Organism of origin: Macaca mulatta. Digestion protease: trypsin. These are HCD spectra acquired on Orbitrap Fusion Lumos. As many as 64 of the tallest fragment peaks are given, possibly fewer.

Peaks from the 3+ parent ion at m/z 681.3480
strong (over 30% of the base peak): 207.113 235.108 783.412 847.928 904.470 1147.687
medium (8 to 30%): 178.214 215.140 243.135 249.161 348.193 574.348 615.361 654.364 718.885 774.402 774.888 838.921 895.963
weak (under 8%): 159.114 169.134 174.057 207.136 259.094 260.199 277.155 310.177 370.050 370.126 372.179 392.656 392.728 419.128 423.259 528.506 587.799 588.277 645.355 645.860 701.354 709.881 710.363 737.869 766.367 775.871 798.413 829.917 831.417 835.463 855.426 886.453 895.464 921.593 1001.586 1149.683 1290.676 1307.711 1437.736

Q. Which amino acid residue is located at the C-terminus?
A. It is lysine (K).

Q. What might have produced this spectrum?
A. AYLEEEC(cam)PETLRKYLK, 0.99

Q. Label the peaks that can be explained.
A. 207.113 -> a2 | 215.140 -> int TL | 235.108 -> b2 | 243.135 -> int LE | 249.161 -> int YL-CO | 259.094 -> int EE | 260.199 -> y2 | 277.155 -> int YL | 348.193 -> b3 | 372.179 -> int LEE | 423.259 -> y3 | 574.348 -> y9²⁺ | 645.355 -> y10-H2O²⁺ | 645.860 -> y10-H2O²⁺ isotope | 654.364 -> y10²⁺ | 709.881 -> y11-H2O²⁺ | 718.885 -> y11²⁺ | 774.402 -> y12-H2O²⁺ | 774.888 -> y12-NH3²⁺ | 783.412 -> y12²⁺ | 838.921 -> y13-H2O²⁺ | 847.928 -> y13²⁺ | 895.464 -> y14-H2O²⁺ | 895.963 -> y14-NH3²⁺ | 904.470 -> y14²⁺ | 921.593 -> y7 | 1147.687 -> y9 | 1307.711 -> y10

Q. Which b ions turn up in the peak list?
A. b2 and b3.

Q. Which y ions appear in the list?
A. y2, y3, y7, y9, y10, y11, y12, y13 and y14.

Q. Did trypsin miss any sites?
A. 2, namely after R12 and K13.

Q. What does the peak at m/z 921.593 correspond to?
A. Ion y7 is the peak at m/z 921.593: the last 7 residues (TLRKYLK), charge 1+.